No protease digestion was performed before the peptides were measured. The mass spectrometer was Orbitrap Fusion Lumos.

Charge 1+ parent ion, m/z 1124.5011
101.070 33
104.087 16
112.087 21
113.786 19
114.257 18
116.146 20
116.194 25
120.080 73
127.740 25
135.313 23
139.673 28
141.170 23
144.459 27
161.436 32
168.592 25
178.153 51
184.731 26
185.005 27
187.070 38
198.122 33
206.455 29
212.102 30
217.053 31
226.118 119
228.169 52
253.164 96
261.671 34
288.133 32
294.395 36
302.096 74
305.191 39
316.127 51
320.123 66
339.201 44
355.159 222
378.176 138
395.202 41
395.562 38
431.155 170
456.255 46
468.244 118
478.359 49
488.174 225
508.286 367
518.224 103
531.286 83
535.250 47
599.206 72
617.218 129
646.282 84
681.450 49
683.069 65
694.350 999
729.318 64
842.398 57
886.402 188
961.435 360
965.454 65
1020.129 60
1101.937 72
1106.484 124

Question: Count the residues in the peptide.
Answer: 10 residues in total.

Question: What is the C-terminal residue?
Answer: Tyrosine (Y)

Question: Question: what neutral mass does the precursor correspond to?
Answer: The calculation (m/z − 1.00728) × 1 returns 1123.494 Da.

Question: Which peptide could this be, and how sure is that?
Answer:
#1 [Gln->pyro-Glu]-QGFDGELRGY	high

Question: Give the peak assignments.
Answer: 101.070 is immonium Q, 112.087 is immonium R-NH3, 120.080 is immonium F, 187.070 is internal GE, 288.133 is a3, 302.096 is internal DGE, 316.127 is b3, 320.123 is internal GFD, 395.202 is y3, 431.155 is b4, 456.255 is internal GELR, 488.174 is b5, 508.286 is y4, 599.206 is b6-H2O, 617.218 is b6, 694.350 is y6, 886.402 is b8, 1106.484 is parent-H2O

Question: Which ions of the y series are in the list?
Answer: y3, y4 and y6.

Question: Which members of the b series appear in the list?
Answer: b3, b4, b5, b6 and b8.

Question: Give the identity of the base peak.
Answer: Peak at m/z 694.350, assigned y6: the last 6 residues (GELRGY), charge 1+.

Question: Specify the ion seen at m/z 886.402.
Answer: Ion: b8. m/z: 886.402. Corresponds to the first 8 residues (QGFDGELR), charge 1+.